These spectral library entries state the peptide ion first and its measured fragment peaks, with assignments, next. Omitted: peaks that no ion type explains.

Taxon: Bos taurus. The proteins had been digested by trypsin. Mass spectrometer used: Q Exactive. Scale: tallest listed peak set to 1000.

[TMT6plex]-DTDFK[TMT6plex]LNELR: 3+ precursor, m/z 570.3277
102.055(81) (imm(E))
112.087(131) (imm(R-NH3))
120.081(300) (imm(F))
158.093(265) (y1-NH3)
175.119(958) (y1)
230.171(1000) (whole tag)
271.177(119) (y2-NH3)
288.203(925) (y2)
345.198(208) (b1)
501.323(105) (y6²⁺)
533.304(410) (b5²⁺)
561.273(567) (b3)
574.855(363) (y7²⁺)
589.846(113) (b6²⁺)
644.377(83) (y5)
646.868(335) (b7²⁺)
682.893(191) (y9²⁺)
711.388(396) (b8²⁺)
Estimated probability: 99%